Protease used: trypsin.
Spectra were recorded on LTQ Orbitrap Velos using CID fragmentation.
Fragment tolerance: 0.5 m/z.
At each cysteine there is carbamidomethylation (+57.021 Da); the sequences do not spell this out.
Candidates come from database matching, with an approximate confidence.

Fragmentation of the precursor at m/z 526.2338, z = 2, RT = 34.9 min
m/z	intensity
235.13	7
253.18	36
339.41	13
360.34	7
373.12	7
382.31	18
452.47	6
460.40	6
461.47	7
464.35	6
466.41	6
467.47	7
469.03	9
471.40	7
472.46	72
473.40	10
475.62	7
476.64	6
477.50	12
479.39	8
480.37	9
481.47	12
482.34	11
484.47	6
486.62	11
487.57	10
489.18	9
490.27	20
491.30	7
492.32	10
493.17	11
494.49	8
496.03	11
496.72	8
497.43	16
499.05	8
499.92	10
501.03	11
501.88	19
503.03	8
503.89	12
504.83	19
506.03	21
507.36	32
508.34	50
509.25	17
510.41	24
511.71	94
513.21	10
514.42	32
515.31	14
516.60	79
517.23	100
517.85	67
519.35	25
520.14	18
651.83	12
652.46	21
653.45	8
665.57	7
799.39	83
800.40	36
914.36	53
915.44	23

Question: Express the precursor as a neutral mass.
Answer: In daltons, 1050.453, from (m/z − 1.00728) × 2.

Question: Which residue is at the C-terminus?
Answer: Arginine, written R.

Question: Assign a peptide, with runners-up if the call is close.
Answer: HDFEYANR
Confidence: high, 98%

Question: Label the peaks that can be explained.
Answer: b2-H2O at 235.13; b2 at 253.18; y3 at 360.34; b3-H2O or b6++ at 382.31; prec-H2O++ at 517.23; y5 at 652.46; y5 isotope at 653.45; y6 at 799.39; y6 isotope at 800.40; y7 at 914.36; y7 isotope at 915.44

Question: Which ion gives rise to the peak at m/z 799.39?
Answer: Assignment for m/z 799.39: y6, i.e. the last 6 residues (FEYANR), charge 1+.

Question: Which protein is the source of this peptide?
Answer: Immunogenic protein P37 (BB_K45, O50846), residues 216 to 223.

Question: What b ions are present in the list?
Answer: b2.

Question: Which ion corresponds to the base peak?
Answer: At m/z 517.23: prec-H2O++, corresponding to the whole peptide after loss of water.